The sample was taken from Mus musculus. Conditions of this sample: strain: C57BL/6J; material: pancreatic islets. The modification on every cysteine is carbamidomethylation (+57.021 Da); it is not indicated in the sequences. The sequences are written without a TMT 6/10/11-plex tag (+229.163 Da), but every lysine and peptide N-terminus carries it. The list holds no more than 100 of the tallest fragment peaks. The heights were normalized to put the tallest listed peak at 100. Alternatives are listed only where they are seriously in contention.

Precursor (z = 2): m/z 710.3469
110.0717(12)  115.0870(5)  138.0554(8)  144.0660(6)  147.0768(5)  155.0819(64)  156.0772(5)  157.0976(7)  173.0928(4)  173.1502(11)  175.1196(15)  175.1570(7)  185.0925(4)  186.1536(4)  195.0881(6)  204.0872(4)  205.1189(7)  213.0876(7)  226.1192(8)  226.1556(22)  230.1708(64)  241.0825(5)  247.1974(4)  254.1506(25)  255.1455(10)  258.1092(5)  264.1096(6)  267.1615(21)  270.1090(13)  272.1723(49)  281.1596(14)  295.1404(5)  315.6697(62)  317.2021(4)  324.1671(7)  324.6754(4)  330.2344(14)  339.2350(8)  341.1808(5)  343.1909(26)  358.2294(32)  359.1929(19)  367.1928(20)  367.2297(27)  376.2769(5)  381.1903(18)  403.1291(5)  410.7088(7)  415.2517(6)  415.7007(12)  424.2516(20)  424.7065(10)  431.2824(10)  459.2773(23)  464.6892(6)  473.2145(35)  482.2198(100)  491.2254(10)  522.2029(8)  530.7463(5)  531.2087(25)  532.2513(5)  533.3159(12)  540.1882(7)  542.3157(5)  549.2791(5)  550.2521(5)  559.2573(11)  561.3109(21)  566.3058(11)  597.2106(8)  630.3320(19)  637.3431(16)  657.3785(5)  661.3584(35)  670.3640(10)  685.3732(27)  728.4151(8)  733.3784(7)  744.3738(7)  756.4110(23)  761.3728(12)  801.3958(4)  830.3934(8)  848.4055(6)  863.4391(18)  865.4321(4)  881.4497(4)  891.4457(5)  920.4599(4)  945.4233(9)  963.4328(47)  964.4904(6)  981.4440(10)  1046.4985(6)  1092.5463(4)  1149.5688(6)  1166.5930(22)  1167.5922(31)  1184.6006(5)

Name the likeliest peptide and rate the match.
#1 QTPQ[Deamidated]APQS[Phospho]PR: 99%

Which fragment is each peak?
175.1196 [y1]; 272.1723 [y2]; 358.2294 [b1]; 459.2773 [b2]; 685.3732 [b4]; 756.4110 [b5]; 255.1455 [y2-NH3]; 566.3058 [y5-H3PO4]; 637.3431 [y6-H3PO4]; 863.4391 [y8-H3PO4]; 964.4904 [b7-NH3]; 330.2344 [a1]; 431.2824 [a2]; 657.3785 [a4]; 728.4151 [a5]; 661.3584 [p-H3PO4++]; 230.1708 [intact tag]

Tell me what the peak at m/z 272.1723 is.
m/z 272.1723 is assigned as y2, that is, the last 2 residues (PR), charge 1+.

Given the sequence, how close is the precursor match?
Theoretical m/z = 710.3452, thus error = +2.4 ppm.

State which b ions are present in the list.
b1, b2, b4 and b5.